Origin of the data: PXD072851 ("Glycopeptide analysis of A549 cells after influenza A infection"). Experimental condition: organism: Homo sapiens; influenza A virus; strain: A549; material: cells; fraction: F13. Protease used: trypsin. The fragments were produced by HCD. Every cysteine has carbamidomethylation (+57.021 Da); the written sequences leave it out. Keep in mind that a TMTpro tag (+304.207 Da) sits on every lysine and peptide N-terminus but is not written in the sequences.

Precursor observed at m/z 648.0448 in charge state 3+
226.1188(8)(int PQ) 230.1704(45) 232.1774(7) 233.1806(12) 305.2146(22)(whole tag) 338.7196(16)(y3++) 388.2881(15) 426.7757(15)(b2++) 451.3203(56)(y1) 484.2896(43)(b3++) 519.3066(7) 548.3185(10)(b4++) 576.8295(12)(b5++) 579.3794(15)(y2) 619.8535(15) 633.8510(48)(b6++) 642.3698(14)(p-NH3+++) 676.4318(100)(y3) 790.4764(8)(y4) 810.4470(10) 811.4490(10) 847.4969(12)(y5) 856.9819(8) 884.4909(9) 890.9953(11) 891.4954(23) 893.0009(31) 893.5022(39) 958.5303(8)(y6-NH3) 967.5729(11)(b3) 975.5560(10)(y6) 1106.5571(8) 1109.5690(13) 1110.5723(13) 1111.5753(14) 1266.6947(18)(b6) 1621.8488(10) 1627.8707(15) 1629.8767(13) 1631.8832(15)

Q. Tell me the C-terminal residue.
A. Lysine, symbol K.

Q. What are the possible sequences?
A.
#1 KDDQGNPQK | 0.99

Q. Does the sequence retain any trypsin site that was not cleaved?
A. Yes: after K1 (1 in all).